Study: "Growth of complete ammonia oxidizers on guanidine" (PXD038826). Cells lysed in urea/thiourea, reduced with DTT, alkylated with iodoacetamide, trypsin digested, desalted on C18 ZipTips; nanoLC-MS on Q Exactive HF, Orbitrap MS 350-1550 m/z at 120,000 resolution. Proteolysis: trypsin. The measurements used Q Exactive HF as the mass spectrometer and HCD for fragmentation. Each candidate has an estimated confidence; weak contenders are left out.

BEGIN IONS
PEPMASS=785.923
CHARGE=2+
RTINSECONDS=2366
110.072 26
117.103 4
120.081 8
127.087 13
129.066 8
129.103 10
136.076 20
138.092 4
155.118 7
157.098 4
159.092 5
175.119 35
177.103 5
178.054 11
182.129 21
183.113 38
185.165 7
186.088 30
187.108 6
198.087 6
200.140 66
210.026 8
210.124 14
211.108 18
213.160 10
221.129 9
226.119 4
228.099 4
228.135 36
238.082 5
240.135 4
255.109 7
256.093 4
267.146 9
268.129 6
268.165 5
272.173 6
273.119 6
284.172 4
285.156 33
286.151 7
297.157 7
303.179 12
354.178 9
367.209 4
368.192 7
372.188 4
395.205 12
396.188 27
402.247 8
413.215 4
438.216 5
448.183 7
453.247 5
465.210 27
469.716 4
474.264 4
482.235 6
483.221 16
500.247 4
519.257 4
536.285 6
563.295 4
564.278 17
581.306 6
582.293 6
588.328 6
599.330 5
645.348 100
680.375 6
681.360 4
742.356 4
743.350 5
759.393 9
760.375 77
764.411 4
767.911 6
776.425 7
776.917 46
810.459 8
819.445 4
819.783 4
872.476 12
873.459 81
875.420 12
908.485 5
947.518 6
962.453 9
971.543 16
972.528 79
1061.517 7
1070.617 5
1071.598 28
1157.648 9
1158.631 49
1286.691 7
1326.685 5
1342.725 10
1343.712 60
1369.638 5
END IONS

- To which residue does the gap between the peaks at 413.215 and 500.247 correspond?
  The match is serine (S): gap 87.032, residue mass 87.032.

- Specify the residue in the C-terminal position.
  Arginine (R).

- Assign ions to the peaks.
  175.12 = y1, 303.18 = y2, 402.25 = y3, 588.33 = y4, 645.35 = y5, 760.38 = y6, 873.46 = y7, 972.53 = y8, 1071.60 = y9, 1158.63 = y10, 1286.69 = y11, 1343.71 = y12, 228.14 = b2, 285.16 = b3, 413.22 = b4, 500.25 = b5, 286.15 = y2-NH3, 743.35 = y6-NH3, 1326.69 = y12-NH3, 210.12 = b2-H2O, 211.11 = b2-NH3, 267.15 = b3-H2O, 268.13 = b3-NH3, 395.21 = b4-H2O, 396.19 = b4-NH3, 482.24 = b5-H2O, 483.22 = b5-NH3, 581.31 = b6-H2O, 582.29 = b6-NH3, 680.38 = b7-H2O, 681.36 = b7-NH3, 908.49 = b9-H2O, 200.14 = a2, 776.92 = parent-H2O 2+, 129.10 = internal VG-CO, 157.10 = internal VG, 185.17 = internal VL-CO, 186.09 = internal GQ, 187.11 = internal SV, 213.16 = internal VL, 255.11 = internal GQS-H2O, 273.12 = internal GQS, 372.19 = internal VGQS, 159.09 = immonium W

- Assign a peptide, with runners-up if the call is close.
  QVGQSVVLN(deam)GWVQR, probability 0.99

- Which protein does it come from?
  Aspartate--tRNA(Asp/Asn) ligase (aspS, A0A0S4KS06), residues 16 to 29.

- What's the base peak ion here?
  m/z: 645.348 | Ion: y5 | Description: the last 5 residues (GWVQR), charge 1+